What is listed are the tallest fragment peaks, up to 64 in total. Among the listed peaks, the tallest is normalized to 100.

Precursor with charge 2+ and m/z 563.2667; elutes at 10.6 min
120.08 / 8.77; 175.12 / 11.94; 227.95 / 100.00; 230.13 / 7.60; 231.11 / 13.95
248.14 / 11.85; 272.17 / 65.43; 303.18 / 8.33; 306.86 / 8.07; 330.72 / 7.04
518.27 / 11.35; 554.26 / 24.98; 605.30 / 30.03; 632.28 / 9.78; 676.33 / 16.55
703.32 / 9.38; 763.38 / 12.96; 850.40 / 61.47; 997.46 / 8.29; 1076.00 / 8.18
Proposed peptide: QFSSASSQQR, very strong
Mods: none
Formula: C45H72N16O18
Mass error: -2.0 ppm
Bond coverage: 8 of 9
From protein: Translation initiation factor eIF2B subunit gamma (Eif2b3, B1AUN2)
Species: Mus musculus
Precursor neutral mass: 1124.519 Da
Stretches of unproven order: S7-Q8
Ion assignments:
120.08 / 8.77 "imm F"; 175.12 / 11.94 "y_1"; 227.95 / 100.00 "n/a"; 230.13 / 7.60 "n/a"; 231.11 / 13.95 "n/a"
248.14 / 11.85 "a_2"; 272.17 / 65.43 "n/a"; 303.18 / 8.33 "y_2"; 306.86 / 8.07 "n/a"; 330.72 / 7.04 "n/a"
518.27 / 11.35 "y_4"; 554.26 / 24.98 "precursor-H2O^2"; 605.30 / 30.03 "y_5"; 632.28 / 9.78 "n/a"; 676.33 / 16.55 "y_6"
703.32 / 9.38 "n/a"; 763.38 / 12.96 "y_7"; 850.40 / 61.47 "y_8"; 997.46 / 8.29 "y_9"; 1076.00 / 8.18 "n/a"

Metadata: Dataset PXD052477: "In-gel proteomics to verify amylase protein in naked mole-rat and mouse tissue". Species in the dataset: Mus musculus and Heterocephalus glaber. Experimental condition: extract: in-gel tryptic digest. The peptides come from proteins digested with trypsin. Fragmentation was carried out by HCD, with Orbitrap Exploris 480 as the instrument.